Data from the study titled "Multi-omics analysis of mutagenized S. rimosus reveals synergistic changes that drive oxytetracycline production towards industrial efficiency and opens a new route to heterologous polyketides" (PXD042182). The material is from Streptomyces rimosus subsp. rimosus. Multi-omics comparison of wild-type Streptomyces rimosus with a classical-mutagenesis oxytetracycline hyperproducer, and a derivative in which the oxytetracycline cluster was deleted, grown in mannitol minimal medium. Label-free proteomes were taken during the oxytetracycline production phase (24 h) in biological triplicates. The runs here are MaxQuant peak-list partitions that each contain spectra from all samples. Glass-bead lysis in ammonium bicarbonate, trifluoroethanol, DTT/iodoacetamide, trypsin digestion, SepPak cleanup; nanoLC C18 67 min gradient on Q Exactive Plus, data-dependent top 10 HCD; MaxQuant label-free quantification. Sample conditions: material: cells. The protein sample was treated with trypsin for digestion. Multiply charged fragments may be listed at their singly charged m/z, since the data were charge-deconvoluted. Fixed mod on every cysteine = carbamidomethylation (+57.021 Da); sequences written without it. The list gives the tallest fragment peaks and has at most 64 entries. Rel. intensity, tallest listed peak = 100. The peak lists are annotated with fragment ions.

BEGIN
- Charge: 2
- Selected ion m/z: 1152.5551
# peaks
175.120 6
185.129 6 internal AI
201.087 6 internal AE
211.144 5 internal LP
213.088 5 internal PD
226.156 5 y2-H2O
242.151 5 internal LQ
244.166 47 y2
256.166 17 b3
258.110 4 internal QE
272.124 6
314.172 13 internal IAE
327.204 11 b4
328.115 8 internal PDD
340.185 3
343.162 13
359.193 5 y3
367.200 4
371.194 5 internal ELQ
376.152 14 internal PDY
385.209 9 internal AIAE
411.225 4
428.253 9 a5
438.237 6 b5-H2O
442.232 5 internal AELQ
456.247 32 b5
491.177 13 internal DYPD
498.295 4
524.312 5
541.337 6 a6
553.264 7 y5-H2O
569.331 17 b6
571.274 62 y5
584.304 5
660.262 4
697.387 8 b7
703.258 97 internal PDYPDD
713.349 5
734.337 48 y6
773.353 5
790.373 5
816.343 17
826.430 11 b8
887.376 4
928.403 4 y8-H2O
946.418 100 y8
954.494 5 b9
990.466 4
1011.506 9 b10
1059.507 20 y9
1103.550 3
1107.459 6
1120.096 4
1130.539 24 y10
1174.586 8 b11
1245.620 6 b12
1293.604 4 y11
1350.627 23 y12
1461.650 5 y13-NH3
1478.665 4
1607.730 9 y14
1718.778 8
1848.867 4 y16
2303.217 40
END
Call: AAIAELQEQGYALPDYPDDPK
Estimated probability: 0.99
Other candidates: none close
Intensity explained: 82%
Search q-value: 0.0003
Organism: Streptomyces rimosus
Order not fixed by the main ion series: A1-I3, P14-D15, P17-D18, P20-K21